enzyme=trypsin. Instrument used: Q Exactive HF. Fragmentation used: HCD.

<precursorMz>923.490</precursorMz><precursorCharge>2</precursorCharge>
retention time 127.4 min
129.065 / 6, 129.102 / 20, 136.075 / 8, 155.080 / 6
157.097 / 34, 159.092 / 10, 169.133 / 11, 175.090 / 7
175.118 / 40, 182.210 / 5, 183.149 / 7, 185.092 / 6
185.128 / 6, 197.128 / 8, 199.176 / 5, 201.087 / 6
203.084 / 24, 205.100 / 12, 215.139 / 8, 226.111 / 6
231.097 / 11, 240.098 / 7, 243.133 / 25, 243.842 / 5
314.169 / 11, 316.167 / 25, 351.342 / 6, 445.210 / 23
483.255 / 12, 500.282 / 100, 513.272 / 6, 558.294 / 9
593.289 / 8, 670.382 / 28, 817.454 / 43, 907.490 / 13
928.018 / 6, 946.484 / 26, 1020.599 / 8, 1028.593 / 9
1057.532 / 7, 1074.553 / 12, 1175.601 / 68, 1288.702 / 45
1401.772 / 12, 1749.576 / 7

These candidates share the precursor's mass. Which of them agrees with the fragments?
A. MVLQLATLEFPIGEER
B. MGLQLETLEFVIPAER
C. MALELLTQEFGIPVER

C (MALELLTQEFGIPVER).

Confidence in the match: 99%
Labelled peaks: 169.133 [internal PV-28] | 175.090 [a2] | 175.118 [y1] | 185.128 [internal AL] | 197.128 [internal PV] | 203.084 [b2] | 215.139 [internal LT] | 243.133 [internal LE] | 314.169 [internal ALE] | 316.167 [b3] | 445.210 [b4] | 483.255 [y4-17] | 500.282 [y4] | 558.294 [b5] | 670.382 [y6] | 817.454 [y7] | 1057.532 [y9-17] | 1074.553 [y9] | 1175.601 [y10] | 1401.772 [y12]